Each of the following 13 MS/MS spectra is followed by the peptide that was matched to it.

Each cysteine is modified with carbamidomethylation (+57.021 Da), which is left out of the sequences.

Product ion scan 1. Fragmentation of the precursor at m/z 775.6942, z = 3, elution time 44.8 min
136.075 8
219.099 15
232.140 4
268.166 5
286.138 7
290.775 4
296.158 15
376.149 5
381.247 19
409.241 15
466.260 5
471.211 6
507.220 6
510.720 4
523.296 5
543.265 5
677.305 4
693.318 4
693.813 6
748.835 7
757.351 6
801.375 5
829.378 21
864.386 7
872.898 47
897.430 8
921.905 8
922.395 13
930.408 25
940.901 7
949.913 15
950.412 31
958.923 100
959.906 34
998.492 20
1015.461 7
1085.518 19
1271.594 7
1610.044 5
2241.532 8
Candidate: [Gln->pyro-Glu]-QALLGDSGSQNWSTGTTDKYGR, probability 0.99
PTMs: cyclisation to pyroglutamate on the N-terminus
Chemical formula: C98H149N29O37
Organism: Homo sapiens
Matched peaks: 232.140 [y2], 523.296 [y4], 897.430 [y8], 998.492 [y9], 1085.518 [y10], 543.265 [y10(2+)], 1271.594 [y11], 693.318 [y12(2+)], 757.351 [y13(2+)], 829.378 [y15(2+)], 872.898 [y16(2+)], 930.408 [y17(2+)], 958.923 [y18(2+)], 1015.461 [y19(2+)], 677.305 [y19(3+)], 296.158 [b3], 409.241 [b4], 466.260 [b5], 748.835 [y13-NH3(2+)], 864.386 [y16-NH3(2+)], 921.905 [y17-NH3(2+)], 949.913 [y18-H2O(2+)], 950.412 [y18-NH3(2+)], 268.166 [a3], 381.247 [a4], 286.138 [internal-LGD], 136.075 [immonium Y], 693.813 [y12(2+) isotope]

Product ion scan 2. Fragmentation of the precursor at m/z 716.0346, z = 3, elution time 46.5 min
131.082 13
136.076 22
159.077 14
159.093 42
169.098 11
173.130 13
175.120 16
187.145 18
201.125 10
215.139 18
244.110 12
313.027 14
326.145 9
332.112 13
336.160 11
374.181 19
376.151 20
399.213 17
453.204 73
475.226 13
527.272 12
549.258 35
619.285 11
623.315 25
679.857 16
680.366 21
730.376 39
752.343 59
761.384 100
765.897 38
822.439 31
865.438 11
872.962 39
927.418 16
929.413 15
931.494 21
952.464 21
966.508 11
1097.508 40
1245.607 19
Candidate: SAGWTLATLGEQGLPHQSHR, probability 0.99
PTMs: none
Chemical formula: C93H144N30O29
Organism: Homo sapiens
Matched peaks: 175.120 [y1], 399.213 [y3], 527.272 [y4], 761.384 [y6], 931.494 [y8], 1245.607 [y11], 623.315 [y11(2+)], 679.857 [y12(2+)], 730.376 [y13(2+)], 765.897 [y14(2+)], 822.439 [y15(2+)], 872.962 [y16(2+)], 159.077 [b2], 865.438 [b17-H2O(2+)], 131.082 [a2], 187.145 [internal-TL-CO], 215.139 [internal-TL], 244.110 [internal-GW], 159.093 [immonium W]

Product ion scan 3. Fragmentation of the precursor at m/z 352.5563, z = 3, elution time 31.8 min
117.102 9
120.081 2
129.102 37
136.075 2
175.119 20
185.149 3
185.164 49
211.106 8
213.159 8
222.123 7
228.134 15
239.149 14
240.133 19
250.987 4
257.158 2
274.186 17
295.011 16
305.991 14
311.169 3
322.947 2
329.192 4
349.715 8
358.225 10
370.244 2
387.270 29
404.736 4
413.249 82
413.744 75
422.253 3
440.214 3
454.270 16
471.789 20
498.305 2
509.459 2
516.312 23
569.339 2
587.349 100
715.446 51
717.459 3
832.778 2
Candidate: LVQKAELVR, probability 0.99
PTMs: none
Chemical formula: C47H86N14O13
Organism: Homo sapiens
Matched peaks: 175.119 [y1], 274.186 [y2], 387.270 [y3], 516.312 [y4], 587.349 [y5], 715.446 [y6], 358.225 [y6(2+)], 422.253 [y7(2+)], 471.789 [y8(2+)], 213.159 [b2], 257.158 [y2-NH3], 370.244 [y3-NH3], 498.305 [y4-H2O], 569.339 [y5-H2O], 349.715 [y6-NH3(2+)], 413.249 [y7-H2O(2+)], 413.744 [y7-NH3(2+)], 185.164 [a2], 228.134 [internal-VQ]

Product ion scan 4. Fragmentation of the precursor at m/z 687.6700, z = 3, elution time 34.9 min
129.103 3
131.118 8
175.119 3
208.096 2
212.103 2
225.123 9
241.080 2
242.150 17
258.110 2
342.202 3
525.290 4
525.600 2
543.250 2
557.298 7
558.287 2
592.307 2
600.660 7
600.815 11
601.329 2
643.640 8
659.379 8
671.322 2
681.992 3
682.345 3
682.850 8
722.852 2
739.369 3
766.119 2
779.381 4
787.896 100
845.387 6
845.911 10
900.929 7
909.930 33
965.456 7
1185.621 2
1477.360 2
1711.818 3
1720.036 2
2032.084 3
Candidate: LQEDPNYSPQRFPNAQR as its M+1 isotope, probability 0.90
PTMs: none
Chemical formula: C89H134N28O29
Organism: Homo sapiens
Matched peaks: 175.119 [y1], 557.298 [y9(2+)], 600.815 [y10(2+)], 682.345 [y11(2+)], 739.369 [y12(2+)], 787.896 [y13(2+)], 909.930 [y15(2+)], 242.150 [b2], 592.307 [y10-NH3(2+)], 779.381 [y13-NH3(2+)], 900.929 [y15-H2O(2+)], 225.123 [b2-NH3], 212.103 [internal-PN], 258.110 [internal-QE], 682.850 [y11(2+) isotope]

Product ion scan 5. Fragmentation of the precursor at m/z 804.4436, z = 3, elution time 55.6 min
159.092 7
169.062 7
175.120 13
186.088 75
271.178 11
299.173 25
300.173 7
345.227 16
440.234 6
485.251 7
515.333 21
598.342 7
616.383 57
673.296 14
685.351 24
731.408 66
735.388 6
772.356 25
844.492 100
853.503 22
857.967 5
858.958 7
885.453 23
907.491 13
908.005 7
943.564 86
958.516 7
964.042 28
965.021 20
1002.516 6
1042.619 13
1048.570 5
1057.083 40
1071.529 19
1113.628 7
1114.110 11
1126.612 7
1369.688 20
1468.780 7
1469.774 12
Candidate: ANIWLVRGSEQDVVIDTGLGLR, probability 0.99
PTMs: none
Chemical formula: C106H175N31O33
Organism: Homo sapiens
Matched peaks: 175.120 [y1], 345.227 [y3], 515.333 [y5], 616.383 [y6], 731.408 [y7], 844.492 [y8], 943.564 [y9], 1042.619 [y10], 857.967 [y16(2+)], 907.491 [y17(2+)], 964.042 [y18(2+)], 1057.083 [y19(2+)], 1113.628 [y20(2+)], 186.088 [b2], 299.173 [b3], 485.251 [b4], 598.342 [b5], 853.503 [b7], 1126.612 [b10], 1369.688 [b12], 685.351 [b12(2+)], 1468.780 [b13], 1048.570 [y19-NH3(2+)], 169.062 [b2-NH3], 271.178 [a3], 300.173 [internal-IW], 159.092 [immonium W]

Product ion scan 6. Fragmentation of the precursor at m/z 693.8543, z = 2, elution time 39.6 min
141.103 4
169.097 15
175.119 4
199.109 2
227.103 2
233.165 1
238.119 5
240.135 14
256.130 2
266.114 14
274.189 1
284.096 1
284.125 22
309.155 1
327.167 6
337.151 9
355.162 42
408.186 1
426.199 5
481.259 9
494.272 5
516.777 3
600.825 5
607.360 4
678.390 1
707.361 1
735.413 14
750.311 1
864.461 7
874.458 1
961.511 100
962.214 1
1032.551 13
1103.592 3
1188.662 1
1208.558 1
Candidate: [Acetyl]-GSPAAPEGALGYVR, probability 0.99
PTMs: acetylation on the N-terminus
Chemical formula: C61H95N17O20
Organism: Homo sapiens
Matched peaks: 175.119 [y1], 274.189 [y2], 494.272 [y4], 607.360 [y5], 678.390 [y6], 735.413 [y7], 864.461 [y8], 961.511 [y9], 481.259 [y9(2+)], 1032.551 [y10], 516.777 [y10(2+)], 1103.592 [y11], 600.825 [y12(2+)], 284.125 [b3], 355.162 [b4], 426.199 [b5], 266.114 [b3-H2O], 337.151 [b4-H2O], 408.186 [b5-H2O], 256.130 [a3], 327.167 [a4], 141.103 [internal-PA-CO], 169.097 [internal-PA], 199.109 [internal-PE-CO], 227.103 [internal-PE], 240.135 [internal-PAA]

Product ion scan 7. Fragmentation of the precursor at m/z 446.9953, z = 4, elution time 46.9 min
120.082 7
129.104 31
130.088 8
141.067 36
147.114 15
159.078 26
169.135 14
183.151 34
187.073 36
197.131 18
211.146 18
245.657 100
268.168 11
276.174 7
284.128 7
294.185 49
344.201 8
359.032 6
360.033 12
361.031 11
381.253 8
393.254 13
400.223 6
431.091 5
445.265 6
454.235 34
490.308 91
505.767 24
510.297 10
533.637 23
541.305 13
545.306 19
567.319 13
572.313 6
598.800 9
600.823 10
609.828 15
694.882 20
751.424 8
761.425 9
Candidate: ADPLGLEAEKDGVPVFK, probability 0.99
PTMs: none
Chemical formula: C81H129N19O26
Organism: Homo sapiens
Matched peaks: 147.114 [y1], 294.185 [y2], 393.254 [y3], 197.131 [y3(2+)], 490.308 [y4], 245.657 [y4(2+)], 761.425 [y7], 445.265 [y8(2+)], 545.306 [y10(2+)], 609.828 [y11(2+)], 694.882 [y13(2+)], 751.424 [y14(2+)], 533.637 [y15(3+)], 187.073 [b2], 284.128 [b3], 454.235 [b5], 567.319 [b6], 598.800 [b12(2+)], 129.104 [y1-H2O], 130.088 [y1-NH3], 276.174 [y2-H2O], 600.823 [y11-H2O(2+)], 159.078 [a2], 183.151 [internal-PL-CO], 211.146 [internal-PL], 268.168 [internal-PLG], 344.201 [internal-PVF], 381.253 [internal-PLGL], 400.223 [internal-KDGV], 510.297 [internal-PLGLE], 120.082 [immonium F]

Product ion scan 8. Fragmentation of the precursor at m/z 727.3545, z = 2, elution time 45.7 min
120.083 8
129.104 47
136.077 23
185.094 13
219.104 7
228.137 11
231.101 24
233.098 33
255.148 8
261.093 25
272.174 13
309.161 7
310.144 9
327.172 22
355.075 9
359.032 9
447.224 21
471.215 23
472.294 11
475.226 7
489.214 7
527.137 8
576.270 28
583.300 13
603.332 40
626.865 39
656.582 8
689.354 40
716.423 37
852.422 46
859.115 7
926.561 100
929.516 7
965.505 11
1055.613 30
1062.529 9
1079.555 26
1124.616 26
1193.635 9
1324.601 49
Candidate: EMLNLYIENEGK as its M+1 isotope, probability 0.90
PTMs: none
Chemical formula: C63H101N15O22S
Organism: Homo sapiens
Matched peaks: 447.224 [y4], 576.270 [y5], 689.354 [y6], 852.422 [y7], 965.505 [y8], 1079.555 [y9], 261.093 [b2], 129.104 [y1-H2O], 1062.529 [y9-NH3], 583.300 [b5-H2O], 233.098 [a2], 136.077 [immonium Y]

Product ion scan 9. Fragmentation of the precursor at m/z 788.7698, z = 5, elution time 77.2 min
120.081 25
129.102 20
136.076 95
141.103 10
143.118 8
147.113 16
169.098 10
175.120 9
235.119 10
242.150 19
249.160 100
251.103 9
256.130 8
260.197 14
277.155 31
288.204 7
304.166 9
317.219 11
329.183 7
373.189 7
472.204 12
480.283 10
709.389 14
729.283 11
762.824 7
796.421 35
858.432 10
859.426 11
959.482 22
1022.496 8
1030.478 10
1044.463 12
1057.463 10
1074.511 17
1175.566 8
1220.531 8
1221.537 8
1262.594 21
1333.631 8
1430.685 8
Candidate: LYLQSPHSYEDPYFDDRVHFPASTDYSTQYGLK, probability 0.90
PTMs: none
Chemical formula: C181H251N43O57
Organism: Homo sapiens
Matched peaks: 147.113 [y1], 260.197 [y2], 317.219 [y3], 480.283 [y4], 709.389 [y6], 796.421 [y7], 959.482 [y8], 1074.511 [y9], 1175.566 [y10], 1262.594 [y11], 277.155 [b2], 129.102 [y1-H2O], 249.160 [a2], 141.103 [internal-PA-CO], 169.098 [internal-PA], 235.119 [internal-PH], 242.150 [internal-LQ], 251.103 [internal-SY], 256.130 [internal-PAS], 329.183 [internal-LQS], 472.204 [internal-PASTD], 729.283 [internal-PHSYED], 120.081 [immonium F], 136.076 [immonium Y]

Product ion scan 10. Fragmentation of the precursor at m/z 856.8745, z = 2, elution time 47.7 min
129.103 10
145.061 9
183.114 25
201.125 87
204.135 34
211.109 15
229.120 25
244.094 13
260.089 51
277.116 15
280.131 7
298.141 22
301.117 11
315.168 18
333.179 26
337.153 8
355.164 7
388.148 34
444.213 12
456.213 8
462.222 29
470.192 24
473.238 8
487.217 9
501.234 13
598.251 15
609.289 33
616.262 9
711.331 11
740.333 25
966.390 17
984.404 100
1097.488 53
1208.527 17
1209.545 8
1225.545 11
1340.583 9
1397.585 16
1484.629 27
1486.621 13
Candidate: EVSGDQIEDMFEQ[Deamidated]GK, probability 0.99
PTMs: deamidation on Q13
Chemical formula: C71H109N17O30S
Organism: Homo sapiens
Matched peaks: 204.135 [y2], 333.179 [y3], 462.222 [y4], 609.289 [y5], 740.333 [y6], 984.404 [y8], 1097.488 [y9], 1225.545 [y10], 1340.583 [y11], 1397.585 [y12], 1484.629 [y13], 229.120 [b2], 616.262 [b6], 129.103 [y1-H2O], 315.168 [y3-H2O], 444.213 [y4-H2O], 966.390 [y8-H2O], 1208.527 [y10-NH3], 211.109 [b2-H2O], 298.141 [b3-H2O], 355.164 [b4-H2O], 470.192 [b5-H2O], 598.251 [b6-H2O], 711.331 [b7-H2O], 201.125 [a2], 145.061 [internal-SG], 244.094 [internal-DQ], 260.089 [internal-SGD], 301.117 [internal-GDQ], 388.148 [internal-SGDQ]

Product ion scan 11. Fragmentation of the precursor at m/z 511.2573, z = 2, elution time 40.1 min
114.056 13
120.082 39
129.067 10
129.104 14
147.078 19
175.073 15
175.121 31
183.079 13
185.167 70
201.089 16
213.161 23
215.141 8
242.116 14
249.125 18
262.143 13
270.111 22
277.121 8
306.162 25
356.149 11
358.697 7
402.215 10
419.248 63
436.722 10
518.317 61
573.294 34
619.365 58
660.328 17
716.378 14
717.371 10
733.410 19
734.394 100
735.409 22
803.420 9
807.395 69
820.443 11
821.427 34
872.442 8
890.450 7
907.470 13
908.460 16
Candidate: [Carbamyl]-ASSNTVLMR, probability 0.99
PTMs: carbamylation on the N-terminus
Chemical formula: C40H72N14O15S
Organism: Homo sapiens
Matched peaks: 175.121 [y1], 306.162 [y2], 419.248 [y3], 518.317 [y4], 619.365 [y5], 733.410 [y6], 820.443 [y7], 907.470 [y8], 716.378 [y6-NH3], 358.697 [y6-NH3(2+)], 803.420 [y7-NH3], 890.450 [y8-NH3]

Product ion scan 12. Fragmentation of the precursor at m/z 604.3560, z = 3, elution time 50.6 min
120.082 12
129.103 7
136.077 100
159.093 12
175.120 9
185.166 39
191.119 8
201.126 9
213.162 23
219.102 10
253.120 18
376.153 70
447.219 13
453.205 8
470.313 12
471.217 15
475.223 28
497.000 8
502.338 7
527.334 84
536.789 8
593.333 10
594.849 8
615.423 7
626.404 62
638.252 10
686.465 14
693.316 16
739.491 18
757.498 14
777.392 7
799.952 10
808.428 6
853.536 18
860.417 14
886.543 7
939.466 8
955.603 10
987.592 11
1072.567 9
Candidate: VIIKNM[Oxidation]GWNLVGPVVR, probability 0.90
PTMs: oxidation on M6
Chemical formula: C83H139N23O20S
Organism: Homo sapiens
Matched peaks: 175.120 [y1], 470.313 [y4], 527.334 [y5], 626.404 [y6], 739.491 [y7], 853.536 [y8], 799.952 [y14(2+)], 213.162 [b2], 1072.567 [b9], 536.789 [b9(2+)], 593.333 [b10(2+)], 185.166 [a2], 159.093 [immonium W]

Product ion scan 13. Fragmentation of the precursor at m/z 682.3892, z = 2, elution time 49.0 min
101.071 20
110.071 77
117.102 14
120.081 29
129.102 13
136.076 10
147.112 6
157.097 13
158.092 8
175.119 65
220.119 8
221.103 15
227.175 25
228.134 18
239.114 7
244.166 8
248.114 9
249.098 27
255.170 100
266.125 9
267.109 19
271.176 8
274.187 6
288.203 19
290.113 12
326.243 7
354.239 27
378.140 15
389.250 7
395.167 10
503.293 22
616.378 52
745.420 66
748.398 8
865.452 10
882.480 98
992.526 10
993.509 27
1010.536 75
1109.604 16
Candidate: [Acetyl]-LVVQHEINTLR, probability 0.99
PTMs: acetylation on the N-terminus
Chemical formula: C60H102N18O18
Matched peaks: 175.119 [y1], 288.203 [y2], 389.250 [y3], 503.293 [y4], 616.378 [y5], 745.420 [y6], 882.480 [y7], 1010.536 [y8], 1109.604 [y9], 255.170 [b2], 354.239 [b3], 748.398 [b6], 158.092 [y1-NH3], 271.176 [y2-NH3], 865.452 [y7-NH3], 992.526 [y8-H2O], 993.509 [y8-NH3], 227.175 [a2], 326.243 [a3], 228.134 [internal-VQ], 239.114 [internal-HE-CO], 249.098 [internal-HE-H2O], 266.125 [internal-QH], 267.109 [internal-HE], 395.167 [internal-QHE], 101.071 [immonium Q], 110.071 [immonium H]

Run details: The specimen is from Homo sapiens. Protein cleavage by trypsin. Fragmentation mode: HCD.